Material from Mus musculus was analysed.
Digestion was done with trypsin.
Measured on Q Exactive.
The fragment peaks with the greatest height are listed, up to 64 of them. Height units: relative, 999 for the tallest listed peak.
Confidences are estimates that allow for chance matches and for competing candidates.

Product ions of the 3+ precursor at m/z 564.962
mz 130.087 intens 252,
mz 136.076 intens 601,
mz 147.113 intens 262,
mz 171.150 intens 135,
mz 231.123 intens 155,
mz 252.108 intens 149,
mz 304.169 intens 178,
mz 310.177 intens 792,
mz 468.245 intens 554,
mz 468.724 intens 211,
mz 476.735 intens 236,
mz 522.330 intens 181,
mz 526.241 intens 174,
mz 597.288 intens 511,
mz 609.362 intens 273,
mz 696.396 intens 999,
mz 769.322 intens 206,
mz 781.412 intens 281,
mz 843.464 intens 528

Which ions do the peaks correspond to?
147.113 (y1 +K), 310.177 (y2 +Y), 522.330 (y4 +VL), 609.362 (y5 +S), 696.396 (y6 +S), 843.464 (y7 +F), 304.169 (b5^2), 130.087 (y1-NH3), 252.108 (internal HN), 136.076 (imm Y)

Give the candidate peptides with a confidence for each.
#1 VKHNQENFSSVLYK, probability 99%

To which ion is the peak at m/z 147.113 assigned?
Assignment for m/z 147.113: y1, i.e. the last residue (K), charge 1+.

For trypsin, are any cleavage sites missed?
Missed after K2; count 1.